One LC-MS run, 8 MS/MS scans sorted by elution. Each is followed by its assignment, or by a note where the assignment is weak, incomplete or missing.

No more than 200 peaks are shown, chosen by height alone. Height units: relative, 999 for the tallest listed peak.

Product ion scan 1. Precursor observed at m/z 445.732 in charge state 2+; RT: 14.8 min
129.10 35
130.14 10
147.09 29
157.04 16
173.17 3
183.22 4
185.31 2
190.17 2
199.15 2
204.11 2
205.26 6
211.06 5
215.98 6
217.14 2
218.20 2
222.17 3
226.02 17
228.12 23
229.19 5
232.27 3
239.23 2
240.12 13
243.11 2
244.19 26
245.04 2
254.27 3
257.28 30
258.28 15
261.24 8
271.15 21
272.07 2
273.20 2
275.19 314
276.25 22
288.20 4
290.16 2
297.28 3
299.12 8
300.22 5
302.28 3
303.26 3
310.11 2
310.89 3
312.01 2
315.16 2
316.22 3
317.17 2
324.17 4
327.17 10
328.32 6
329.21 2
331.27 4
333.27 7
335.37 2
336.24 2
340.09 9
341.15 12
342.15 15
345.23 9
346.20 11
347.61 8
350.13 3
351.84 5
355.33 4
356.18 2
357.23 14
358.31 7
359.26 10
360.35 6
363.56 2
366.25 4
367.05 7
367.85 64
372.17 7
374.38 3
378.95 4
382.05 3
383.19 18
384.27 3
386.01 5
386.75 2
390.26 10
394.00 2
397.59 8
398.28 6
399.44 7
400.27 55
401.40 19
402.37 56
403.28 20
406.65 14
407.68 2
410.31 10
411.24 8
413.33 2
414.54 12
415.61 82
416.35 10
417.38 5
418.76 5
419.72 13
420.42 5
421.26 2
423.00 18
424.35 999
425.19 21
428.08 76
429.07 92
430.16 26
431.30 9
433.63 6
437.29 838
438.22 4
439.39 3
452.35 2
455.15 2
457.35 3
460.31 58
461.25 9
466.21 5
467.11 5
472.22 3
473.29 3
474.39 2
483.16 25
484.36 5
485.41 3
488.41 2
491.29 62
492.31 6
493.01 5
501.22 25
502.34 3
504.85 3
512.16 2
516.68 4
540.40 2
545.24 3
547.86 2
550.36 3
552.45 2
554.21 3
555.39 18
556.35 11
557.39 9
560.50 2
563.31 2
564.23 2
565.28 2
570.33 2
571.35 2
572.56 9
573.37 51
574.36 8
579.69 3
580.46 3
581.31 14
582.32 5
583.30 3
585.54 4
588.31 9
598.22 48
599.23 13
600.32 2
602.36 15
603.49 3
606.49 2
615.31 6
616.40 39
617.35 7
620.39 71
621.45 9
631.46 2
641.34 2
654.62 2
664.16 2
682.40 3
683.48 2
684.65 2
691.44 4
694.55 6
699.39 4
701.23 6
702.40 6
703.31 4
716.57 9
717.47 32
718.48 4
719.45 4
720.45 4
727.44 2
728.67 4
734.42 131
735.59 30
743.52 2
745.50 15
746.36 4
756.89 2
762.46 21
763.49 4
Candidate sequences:
1) [Carbamyl]-LNETDKK [0.90]
Bond coverage: 6 of 6
Neutral mass: 889.449 Da
Residues whose order the peaks leave open: none
Peak annotations: 147.09 -> y1, 257.28 -> y2-H2O, 271.15 -> b2, 275.19 -> y2, 367.85 -> y6(2+), 400.27 -> b3, 401.40 -> b3 M+1, 483.16 -> b4-H2O, 491.29 -> y4, 492.31 -> y4 M+1, 501.22 -> b4, 502.34 -> b4 M+1, 598.22 -> b5-H2O, 599.23 -> b5-H2O M+1, 616.40 -> b5, 617.35 -> b5 M+1, 620.39 -> y5, 621.45 -> y5 M+1, 734.42 -> y6, 735.59 -> y6 M+1

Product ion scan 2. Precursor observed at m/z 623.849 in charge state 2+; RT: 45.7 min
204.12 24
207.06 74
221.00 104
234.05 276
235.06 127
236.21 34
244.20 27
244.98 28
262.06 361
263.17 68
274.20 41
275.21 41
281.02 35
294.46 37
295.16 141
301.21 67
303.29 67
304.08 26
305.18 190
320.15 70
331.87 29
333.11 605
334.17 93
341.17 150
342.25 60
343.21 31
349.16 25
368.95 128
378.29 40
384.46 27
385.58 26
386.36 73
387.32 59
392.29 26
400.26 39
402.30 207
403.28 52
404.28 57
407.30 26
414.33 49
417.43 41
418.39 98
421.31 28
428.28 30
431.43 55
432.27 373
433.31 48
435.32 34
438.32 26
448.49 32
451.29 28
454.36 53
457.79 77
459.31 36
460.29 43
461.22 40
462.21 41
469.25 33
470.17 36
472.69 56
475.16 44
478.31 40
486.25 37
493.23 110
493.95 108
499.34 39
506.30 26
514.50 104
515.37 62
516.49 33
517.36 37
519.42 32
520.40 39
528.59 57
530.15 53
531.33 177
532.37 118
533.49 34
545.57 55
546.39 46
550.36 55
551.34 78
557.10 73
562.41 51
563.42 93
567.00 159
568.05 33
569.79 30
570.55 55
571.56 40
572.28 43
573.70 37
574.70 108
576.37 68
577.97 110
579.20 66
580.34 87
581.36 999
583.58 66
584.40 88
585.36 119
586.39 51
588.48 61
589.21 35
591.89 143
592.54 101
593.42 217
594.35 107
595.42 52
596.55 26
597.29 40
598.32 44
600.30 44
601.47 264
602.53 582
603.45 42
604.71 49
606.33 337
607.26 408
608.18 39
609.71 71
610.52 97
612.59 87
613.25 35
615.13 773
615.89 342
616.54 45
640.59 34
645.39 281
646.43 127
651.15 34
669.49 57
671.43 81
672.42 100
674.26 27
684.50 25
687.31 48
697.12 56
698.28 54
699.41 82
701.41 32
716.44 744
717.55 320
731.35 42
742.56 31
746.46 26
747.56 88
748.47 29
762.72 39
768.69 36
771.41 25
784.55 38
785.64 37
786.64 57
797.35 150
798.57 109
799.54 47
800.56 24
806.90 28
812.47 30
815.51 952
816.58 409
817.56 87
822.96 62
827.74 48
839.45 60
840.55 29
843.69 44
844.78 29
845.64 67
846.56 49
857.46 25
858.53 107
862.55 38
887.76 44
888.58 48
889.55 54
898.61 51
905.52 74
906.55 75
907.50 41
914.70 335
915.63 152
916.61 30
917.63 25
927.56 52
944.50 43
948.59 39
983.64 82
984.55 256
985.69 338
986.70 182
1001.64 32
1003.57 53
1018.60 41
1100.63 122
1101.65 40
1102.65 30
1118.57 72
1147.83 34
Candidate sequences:
1) [Carbamidomethyl]-GFAVVANEVRK [0.70]
Neutral mass: 1245.683 Da
Peak annotations: 262.06 -> b2, 303.29 -> y2, 305.18 -> a3, 333.11 -> b3, 402.30 -> y3, 403.28 -> y3 M+1, 404.28 -> a4, 432.27 -> b4, 433.31 -> b4 M+1, 531.33 -> y4 or b5, 567.00 -> y10(2+), 584.40 -> b6-H2O, 615.13 -> p-H2O(2+), 645.39 -> y5, 646.43 -> y5 M+1, 699.41 -> b7-NH3 or y6-NH3, 716.44 -> y6, 717.55 -> y6 M+1, 815.51 -> y7, 816.58 -> y7 M+1, 914.70 -> y8, 915.63 -> y8 M+1, 944.50 -> b9, 985.69 -> y9, 986.70 -> y9 M+1, 1100.63 -> b10, 1101.65 -> b10 M+1

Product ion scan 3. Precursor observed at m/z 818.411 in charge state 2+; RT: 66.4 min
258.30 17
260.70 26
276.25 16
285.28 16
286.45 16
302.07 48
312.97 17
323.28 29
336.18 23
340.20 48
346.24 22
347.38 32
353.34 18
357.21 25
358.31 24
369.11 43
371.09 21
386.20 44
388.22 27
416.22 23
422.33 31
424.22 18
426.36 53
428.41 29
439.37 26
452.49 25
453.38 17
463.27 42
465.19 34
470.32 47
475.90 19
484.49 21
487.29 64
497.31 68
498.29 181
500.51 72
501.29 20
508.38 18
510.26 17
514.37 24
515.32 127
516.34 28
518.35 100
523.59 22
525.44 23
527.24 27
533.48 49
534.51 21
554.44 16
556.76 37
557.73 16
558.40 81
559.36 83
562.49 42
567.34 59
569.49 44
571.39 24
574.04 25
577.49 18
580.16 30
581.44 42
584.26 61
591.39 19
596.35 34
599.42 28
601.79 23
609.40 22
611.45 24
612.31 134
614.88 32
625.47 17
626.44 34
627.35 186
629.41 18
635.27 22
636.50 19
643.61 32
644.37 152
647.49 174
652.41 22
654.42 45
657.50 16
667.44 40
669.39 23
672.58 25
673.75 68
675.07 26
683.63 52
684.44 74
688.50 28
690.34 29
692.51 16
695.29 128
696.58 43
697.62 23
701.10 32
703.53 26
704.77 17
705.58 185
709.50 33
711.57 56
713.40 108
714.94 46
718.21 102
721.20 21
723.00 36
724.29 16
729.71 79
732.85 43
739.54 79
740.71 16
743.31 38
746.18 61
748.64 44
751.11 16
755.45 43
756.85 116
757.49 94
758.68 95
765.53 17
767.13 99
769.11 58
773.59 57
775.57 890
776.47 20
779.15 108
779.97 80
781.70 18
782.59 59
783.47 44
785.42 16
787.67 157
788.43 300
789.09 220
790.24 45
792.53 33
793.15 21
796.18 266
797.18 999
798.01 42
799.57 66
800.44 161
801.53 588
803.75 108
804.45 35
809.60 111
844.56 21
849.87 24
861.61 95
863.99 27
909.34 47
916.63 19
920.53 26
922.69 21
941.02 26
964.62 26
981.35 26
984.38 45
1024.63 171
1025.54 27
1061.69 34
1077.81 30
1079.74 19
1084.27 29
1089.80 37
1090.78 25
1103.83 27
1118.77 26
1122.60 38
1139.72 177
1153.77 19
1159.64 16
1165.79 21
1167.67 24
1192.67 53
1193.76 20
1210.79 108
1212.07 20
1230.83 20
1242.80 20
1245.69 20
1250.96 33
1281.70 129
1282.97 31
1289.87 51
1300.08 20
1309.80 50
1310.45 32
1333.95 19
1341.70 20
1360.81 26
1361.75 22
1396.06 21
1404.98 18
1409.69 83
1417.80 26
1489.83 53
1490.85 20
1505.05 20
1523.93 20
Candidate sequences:
1) LIQAADYDVEK[Carbamyl]AEK [0.90]
Bond coverage: 11 of 13
Neutral mass: 1634.807 Da
Residues whose order the peaks leave open: D8-V9
Peak annotations: 347.38 -> y3, 426.36 -> b4, 518.35 -> y4, 647.49 -> y5, 705.58 -> y12(2+), 757.49 -> b7-H2O, 775.57 -> b7, 776.47 -> b7 M+1, 809.60 -> p-H2O(2+), 844.56 -> y7-NH3, 861.61 -> y7, 1024.63 -> y8, 1025.54 -> y8 M+1, 1122.60 -> y9-NH3, 1139.72 -> y9, 1192.67 -> y10-H2O, 1210.79 -> y10, 1281.70 -> y11, 1289.87 -> b11, 1360.81 -> b12, 1361.75 -> b12 M+1, 1409.69 -> y12, 1489.83 -> b13, 1490.85 -> b13 M+1

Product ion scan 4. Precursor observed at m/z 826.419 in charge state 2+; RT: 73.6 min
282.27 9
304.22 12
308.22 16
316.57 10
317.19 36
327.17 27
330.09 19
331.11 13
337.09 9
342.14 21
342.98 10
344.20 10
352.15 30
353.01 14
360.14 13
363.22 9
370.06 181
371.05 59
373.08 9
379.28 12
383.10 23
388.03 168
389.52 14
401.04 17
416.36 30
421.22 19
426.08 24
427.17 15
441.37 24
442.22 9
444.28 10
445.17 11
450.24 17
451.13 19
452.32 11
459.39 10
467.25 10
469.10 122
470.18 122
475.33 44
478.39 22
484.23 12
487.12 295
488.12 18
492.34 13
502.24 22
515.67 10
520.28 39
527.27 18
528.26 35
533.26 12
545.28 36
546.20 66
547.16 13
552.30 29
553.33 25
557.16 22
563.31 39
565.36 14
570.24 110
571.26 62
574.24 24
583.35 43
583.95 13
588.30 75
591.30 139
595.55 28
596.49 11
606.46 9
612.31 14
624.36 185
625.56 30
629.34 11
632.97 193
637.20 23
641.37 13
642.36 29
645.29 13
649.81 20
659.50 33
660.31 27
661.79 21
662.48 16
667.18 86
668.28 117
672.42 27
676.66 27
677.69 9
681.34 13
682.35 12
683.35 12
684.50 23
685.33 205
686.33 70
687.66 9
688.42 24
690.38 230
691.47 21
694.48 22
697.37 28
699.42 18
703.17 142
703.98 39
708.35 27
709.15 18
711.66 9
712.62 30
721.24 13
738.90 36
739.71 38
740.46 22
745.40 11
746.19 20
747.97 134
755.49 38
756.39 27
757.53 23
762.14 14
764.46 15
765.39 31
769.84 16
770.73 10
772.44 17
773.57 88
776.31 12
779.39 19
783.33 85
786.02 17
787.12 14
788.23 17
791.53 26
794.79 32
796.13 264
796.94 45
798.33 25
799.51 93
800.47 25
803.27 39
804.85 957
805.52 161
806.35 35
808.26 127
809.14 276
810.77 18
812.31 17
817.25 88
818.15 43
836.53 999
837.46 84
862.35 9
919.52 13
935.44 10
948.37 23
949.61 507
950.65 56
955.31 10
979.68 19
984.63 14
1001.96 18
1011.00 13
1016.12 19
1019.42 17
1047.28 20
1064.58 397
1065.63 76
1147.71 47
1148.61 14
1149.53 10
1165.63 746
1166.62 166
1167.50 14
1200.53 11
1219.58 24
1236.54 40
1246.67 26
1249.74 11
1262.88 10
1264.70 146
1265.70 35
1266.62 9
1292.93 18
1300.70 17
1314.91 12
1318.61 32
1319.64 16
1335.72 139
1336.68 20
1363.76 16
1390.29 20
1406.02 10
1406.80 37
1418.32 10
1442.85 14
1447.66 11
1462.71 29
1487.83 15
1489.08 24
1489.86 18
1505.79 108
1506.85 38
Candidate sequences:
1) [Carbamyl]-NTEVTDIPDHAVAVK [0.85]
Bond coverage: 11 of 14
Neutral mass: 1650.823 Da
Residues whose order the peaks leave open: T2-E3, P8-D9, H10-A11
Peak annotations: 317.19 -> y3, 370.06 -> b3-H2O, 388.03 -> b3, 416.36 -> y4, 469.10 -> b4-H2O, 487.12 -> b4, 488.12 -> b4 M+1, 570.24 -> b5-H2O, 588.30 -> b5, 624.36 -> y6, 625.56 -> y6 M+1, 632.97 -> y12(2+), 668.28 -> b12(2+), 685.33 -> b6-H2O, 703.17 -> b6, 703.98 -> b6 M+1, 747.97 -> y14(2+), 798.33 -> b7-H2O, 817.25 -> p-H2O(2+), 836.53 -> y8, 837.46 -> y8 M+1, 949.61 -> y9, 950.65 -> y9 M+1, 1064.58 -> y10, 1065.63 -> y10 M+1, 1165.63 -> y11, 1166.62 -> y11 M+1, 1219.58 -> b11-NH3, 1236.54 -> b11, 1246.67 -> y12-H2O, 1264.70 -> y12, 1265.70 -> y12 M+1, 1318.61 -> b12-NH3, 1319.64 -> b12-NH3 M+1, 1335.72 -> b12, 1336.68 -> b12 M+1, 1406.80 -> b13, 1505.79 -> b14, 1506.85 -> b14 M+1

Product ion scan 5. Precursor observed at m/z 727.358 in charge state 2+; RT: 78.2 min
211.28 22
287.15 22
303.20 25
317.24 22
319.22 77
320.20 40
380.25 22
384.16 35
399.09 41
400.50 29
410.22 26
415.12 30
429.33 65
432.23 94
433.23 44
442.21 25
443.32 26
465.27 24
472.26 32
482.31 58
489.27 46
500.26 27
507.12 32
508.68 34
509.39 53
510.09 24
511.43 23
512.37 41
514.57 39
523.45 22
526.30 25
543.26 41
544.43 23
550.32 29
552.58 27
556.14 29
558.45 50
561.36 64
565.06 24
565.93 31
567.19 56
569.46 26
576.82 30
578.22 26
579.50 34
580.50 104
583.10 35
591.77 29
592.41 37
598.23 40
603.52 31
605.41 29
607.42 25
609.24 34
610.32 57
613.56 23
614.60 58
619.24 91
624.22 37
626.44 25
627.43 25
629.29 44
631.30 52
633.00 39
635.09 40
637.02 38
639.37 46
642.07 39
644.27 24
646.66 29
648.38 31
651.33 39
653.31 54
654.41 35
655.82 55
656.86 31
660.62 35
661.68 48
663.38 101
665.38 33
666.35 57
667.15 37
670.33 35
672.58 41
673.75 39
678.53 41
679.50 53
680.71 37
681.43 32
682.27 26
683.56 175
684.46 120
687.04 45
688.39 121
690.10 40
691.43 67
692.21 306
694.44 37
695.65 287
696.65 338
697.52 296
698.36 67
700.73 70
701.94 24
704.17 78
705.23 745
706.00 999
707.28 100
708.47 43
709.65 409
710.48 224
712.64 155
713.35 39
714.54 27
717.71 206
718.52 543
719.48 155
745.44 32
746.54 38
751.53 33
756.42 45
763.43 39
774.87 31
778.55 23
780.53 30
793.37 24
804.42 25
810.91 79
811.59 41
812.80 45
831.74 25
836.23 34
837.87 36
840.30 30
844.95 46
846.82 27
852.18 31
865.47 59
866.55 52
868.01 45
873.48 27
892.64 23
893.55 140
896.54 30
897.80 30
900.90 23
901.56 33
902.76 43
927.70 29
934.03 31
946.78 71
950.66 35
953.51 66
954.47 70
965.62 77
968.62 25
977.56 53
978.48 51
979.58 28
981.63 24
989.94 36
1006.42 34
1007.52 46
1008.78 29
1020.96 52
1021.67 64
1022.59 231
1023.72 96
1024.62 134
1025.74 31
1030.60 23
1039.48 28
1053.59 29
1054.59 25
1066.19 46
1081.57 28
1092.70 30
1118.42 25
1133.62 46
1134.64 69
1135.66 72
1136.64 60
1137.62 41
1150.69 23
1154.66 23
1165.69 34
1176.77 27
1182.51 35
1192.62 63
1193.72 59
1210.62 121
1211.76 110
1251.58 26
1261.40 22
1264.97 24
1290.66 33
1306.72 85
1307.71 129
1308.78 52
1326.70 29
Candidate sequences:
1) [Carbamyl]-VYRM[Oxidation]QGVEIGDK [0.30]
Neutral mass: 1452.701 Da
Peak annotations: 319.22 -> y3, 432.23 -> y4, 561.36 -> y5, 592.41 -> b4-NH3, 717.71 -> y7, 718.52 -> p-H2O(2+), 893.55 -> b7, 1022.59 -> b8, 1023.72 -> b8 M+1, 1135.66 -> b9, 1136.64 -> b9 M+1, 1192.62 -> b10, 1193.72 -> b10 M+1, 1307.71 -> b11, 1308.78 -> b11 M+1

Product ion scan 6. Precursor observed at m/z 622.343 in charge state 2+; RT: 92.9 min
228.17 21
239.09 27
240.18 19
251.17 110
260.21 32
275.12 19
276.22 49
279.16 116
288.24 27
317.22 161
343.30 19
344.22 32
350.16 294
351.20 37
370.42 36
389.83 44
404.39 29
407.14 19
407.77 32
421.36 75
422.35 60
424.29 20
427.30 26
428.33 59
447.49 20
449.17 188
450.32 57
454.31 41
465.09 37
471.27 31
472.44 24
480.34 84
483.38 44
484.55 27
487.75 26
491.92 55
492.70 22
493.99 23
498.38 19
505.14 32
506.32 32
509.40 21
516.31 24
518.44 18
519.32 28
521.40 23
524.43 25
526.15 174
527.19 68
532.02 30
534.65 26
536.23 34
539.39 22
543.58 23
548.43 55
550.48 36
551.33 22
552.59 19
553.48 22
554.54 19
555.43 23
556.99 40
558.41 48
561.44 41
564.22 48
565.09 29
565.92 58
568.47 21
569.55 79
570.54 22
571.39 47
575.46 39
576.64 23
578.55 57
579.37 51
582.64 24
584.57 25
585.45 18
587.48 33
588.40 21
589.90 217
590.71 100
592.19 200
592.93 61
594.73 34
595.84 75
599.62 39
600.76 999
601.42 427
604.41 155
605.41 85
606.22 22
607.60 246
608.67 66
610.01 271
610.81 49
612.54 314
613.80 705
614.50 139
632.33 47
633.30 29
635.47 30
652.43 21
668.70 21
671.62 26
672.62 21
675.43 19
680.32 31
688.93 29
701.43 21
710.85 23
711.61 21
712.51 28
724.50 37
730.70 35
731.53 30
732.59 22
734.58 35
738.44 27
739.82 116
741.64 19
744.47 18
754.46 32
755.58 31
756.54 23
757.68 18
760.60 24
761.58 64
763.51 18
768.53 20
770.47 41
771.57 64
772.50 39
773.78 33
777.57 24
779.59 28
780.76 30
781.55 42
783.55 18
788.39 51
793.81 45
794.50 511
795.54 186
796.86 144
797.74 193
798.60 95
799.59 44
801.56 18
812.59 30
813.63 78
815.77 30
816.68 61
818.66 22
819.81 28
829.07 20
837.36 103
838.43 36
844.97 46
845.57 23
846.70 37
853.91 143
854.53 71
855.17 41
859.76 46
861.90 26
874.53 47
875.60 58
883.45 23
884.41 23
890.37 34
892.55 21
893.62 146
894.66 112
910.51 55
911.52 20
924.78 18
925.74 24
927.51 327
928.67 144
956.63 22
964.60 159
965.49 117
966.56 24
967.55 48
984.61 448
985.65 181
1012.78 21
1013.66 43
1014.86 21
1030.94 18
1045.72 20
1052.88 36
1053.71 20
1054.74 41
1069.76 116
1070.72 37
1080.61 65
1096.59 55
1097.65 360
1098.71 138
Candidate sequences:
1) [Carbamyl]-AVRLEWEGIK [0.70]
Neutral mass: 1242.671 Da
Peak annotations: 260.21 -> y2, 317.22 -> y3, 483.38 -> b4, 612.54 -> b5, 613.80 -> p-H2O(2+), 874.53 -> y7, 927.51 -> b7, 928.67 -> b7 M+1, 984.61 -> b8, 985.65 -> b8 M+1, 1097.65 -> b9, 1098.71 -> b9 M+1

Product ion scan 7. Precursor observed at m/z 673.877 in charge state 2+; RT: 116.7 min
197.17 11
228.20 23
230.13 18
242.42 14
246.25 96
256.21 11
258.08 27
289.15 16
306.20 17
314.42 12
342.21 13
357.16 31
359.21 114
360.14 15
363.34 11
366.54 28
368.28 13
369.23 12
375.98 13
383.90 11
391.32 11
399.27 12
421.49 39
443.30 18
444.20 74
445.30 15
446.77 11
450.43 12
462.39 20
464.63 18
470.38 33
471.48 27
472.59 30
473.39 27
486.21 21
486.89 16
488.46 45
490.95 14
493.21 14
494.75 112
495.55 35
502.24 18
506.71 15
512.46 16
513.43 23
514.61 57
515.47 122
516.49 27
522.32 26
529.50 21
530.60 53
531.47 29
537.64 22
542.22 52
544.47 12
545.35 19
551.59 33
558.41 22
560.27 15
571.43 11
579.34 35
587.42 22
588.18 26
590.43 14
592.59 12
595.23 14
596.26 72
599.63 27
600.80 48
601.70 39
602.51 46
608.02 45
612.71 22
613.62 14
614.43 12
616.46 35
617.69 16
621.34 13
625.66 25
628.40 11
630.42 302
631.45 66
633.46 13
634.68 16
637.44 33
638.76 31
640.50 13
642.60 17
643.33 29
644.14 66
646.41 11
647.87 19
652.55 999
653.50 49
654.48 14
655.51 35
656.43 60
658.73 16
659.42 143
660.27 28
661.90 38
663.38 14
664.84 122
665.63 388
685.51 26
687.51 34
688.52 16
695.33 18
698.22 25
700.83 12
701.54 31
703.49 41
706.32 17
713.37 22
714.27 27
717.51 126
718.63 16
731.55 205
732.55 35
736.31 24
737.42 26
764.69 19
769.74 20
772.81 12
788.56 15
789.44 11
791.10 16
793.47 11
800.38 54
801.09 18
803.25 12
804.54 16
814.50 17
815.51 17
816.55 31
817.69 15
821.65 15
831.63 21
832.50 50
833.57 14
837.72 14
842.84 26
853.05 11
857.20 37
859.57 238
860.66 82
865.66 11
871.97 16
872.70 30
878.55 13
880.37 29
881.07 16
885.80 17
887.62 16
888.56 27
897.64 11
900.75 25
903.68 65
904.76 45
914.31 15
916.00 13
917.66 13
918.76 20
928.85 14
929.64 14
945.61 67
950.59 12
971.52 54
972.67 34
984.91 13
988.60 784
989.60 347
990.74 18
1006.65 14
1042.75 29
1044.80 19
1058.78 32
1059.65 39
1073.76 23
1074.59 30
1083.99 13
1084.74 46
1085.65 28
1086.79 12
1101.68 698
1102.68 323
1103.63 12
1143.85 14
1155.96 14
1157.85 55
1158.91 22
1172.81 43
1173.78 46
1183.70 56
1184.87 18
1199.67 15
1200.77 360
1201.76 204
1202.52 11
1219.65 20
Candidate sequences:
1) [Carbamyl]-IMRSVTQEIVK [0.85]
Bond coverage: 9 of 10
Neutral mass: 1345.739 Da
Residues whose order the peaks leave open: I1-M2
Peak annotations: 246.25 -> y2, 359.21 -> y6(2+) or y3, 470.38 -> y4-H2O, 488.46 -> y4, 494.75 -> b8(2+), 513.43 -> b4-H2O, 616.46 -> y5, 630.42 -> b5, 631.45 -> b5 M+1, 664.84 -> p-H2O(2+), 717.51 -> y6, 718.63 -> y6 M+1, 731.55 -> b6, 732.55 -> b6 M+1, 816.55 -> y7, 817.69 -> y7 M+1, 859.57 -> b7, 860.66 -> b7 M+1, 903.68 -> y8, 904.76 -> y8 M+1, 971.52 -> b8-NH3, 972.67 -> b8-NH3 M+1, 988.60 -> b8, 989.60 -> b8 M+1, 1059.65 -> y9, 1084.74 -> b9-NH3, 1085.65 -> b9-NH3 M+1, 1101.68 -> b9, 1102.68 -> b9 M+1, 1173.78 -> y10-NH3, 1183.70 -> b10-NH3, 1184.87 -> b10-NH3 M+1, 1200.77 -> b10, 1201.76 -> b10 M+1

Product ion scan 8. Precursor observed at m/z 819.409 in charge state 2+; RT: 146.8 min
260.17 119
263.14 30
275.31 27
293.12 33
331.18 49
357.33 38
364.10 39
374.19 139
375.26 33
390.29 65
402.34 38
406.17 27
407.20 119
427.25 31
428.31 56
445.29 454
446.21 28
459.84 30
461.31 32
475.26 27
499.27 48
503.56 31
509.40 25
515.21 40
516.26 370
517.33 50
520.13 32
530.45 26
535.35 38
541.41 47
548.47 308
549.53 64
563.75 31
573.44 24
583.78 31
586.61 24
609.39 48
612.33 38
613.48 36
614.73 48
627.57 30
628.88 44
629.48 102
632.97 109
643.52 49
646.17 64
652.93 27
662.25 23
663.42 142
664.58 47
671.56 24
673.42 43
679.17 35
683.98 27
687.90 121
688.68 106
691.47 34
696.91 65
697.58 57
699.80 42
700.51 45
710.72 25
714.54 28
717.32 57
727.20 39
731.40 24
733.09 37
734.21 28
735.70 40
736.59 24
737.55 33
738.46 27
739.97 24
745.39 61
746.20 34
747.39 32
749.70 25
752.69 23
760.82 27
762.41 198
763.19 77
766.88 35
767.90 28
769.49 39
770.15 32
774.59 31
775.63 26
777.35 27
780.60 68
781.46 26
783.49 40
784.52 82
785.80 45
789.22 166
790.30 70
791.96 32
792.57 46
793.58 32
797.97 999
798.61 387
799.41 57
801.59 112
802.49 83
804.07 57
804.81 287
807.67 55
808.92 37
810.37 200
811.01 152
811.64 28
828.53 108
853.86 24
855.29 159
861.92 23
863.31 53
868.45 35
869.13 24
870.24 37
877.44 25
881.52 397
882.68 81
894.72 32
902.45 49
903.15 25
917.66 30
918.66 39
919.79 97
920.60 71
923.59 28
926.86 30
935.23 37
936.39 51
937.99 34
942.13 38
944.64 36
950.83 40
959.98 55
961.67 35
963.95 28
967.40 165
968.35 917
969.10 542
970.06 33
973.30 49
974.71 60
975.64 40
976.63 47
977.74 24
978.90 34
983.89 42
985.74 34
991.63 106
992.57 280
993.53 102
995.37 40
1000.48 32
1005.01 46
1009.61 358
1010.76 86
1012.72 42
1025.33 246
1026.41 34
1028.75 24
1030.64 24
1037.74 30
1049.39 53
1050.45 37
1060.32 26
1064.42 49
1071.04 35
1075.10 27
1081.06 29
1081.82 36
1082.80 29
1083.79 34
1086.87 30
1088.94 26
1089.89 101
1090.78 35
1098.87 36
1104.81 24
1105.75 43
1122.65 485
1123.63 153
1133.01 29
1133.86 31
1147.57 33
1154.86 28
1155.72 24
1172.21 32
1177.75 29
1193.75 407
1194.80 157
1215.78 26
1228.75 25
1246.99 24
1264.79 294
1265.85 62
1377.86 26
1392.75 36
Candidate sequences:
1) [Carbamyl]-AMQAALQAFDSWKK [0.85]
Bond coverage: 12 of 13
Neutral mass: 1636.803 Da
Residues whose order the peaks leave open: none
Peak annotations: 275.31 -> y2, 374.19 -> b3, 375.26 -> b3 M+1, 427.25 -> b4-H2O, 428.31 -> b4-NH3, 445.29 -> b4, 446.21 -> b4 M+1, 461.31 -> y3, 499.27 -> b5-NH3, 516.26 -> b5, 517.33 -> b5 M+1, 548.47 -> y4, 549.53 -> y4 M+1, 612.33 -> b6-NH3, 629.48 -> b6, 632.97 -> y11(2+), 663.42 -> y5, 664.58 -> y5 M+1, 687.90 -> y12-H2O(2+), 762.41 -> y13(2+), 828.53 -> b8, 881.52 -> y7, 882.68 -> y7 M+1, 991.63 -> y8-H2O, 992.57 -> y8-NH3, 993.53 -> y8-NH3 M+1, 1009.61 -> y8, 1010.76 -> y8 M+1, 1122.65 -> y9, 1123.63 -> y9 M+1, 1193.75 -> y10, 1194.80 -> y10 M+1, 1264.79 -> y11, 1265.85 -> y11 M+1, 1392.75 -> y12

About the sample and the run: The sample was sourced from Bacillus subtilis subsp. subtilis str. 168. Recorded for this sample: strain: 168 trp+; material: cells; extract: Lys-C digest; method: LTQ Orbitrap Elite, CID. Note that fragmentation was by CID. Fragment m/z values are accurate only to about 0.5.